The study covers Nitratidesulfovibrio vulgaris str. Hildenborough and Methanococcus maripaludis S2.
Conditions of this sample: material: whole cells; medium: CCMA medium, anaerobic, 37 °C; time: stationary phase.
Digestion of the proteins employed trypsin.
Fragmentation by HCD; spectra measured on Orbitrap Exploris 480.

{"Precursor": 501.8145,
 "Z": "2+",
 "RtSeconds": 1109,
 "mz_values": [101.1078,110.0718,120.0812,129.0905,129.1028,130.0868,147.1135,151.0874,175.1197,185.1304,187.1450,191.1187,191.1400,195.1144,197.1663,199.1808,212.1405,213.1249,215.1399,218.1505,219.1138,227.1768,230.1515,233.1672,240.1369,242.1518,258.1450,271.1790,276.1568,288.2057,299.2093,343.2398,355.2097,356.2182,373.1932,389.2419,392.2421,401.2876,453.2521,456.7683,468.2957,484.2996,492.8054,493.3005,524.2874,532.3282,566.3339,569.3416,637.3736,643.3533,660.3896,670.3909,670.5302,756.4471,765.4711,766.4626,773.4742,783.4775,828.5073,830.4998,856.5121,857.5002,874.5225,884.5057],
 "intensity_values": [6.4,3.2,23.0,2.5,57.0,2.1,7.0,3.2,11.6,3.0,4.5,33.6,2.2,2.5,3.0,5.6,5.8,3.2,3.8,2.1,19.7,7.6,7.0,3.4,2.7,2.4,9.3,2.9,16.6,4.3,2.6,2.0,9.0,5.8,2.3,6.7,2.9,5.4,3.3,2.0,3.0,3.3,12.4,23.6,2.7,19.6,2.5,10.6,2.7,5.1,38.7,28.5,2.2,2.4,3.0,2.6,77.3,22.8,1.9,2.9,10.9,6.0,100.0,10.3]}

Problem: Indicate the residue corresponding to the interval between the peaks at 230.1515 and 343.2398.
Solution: Between the peaks lies a gap of 113.0883, matching leucine or isoleucine (L/I), for which the residue mass is 113.0841.

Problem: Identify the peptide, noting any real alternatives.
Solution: KTLQMIIR, 0.99

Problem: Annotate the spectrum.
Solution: 874.5225 = y7; 773.4742 = y6; 660.3896 = y5; 493.3005 = precursor-NH3++; 532.3282 = y4; 492.8054 = precursor-H2O++; 175.1197 = y1; 856.5121 = y7-H2O; 227.1768 = II internal; 230.1515 = b2; 101.1078 = a1; 857.5002 = y7-NH3; 212.1405 = b2-H2O; 199.1808 = II-CO internal; 401.2876 = y3; 187.1450 = TL-CO internal; 288.2057 = y2; 215.1399 = TL internal; 213.1249 = b2-NH3; 271.1790 = y2-NH3; 242.1518 = LQ internal; 756.4471 = y6-NH3; 373.1932 = LQM internal; 343.2398 = b3; 828.5073 = b7

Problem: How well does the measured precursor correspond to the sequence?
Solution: The computed m/z is 501.8101; the error is therefore +8.8 ppm.

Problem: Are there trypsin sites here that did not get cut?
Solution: Cleavage was missed after K1, for a total of 1.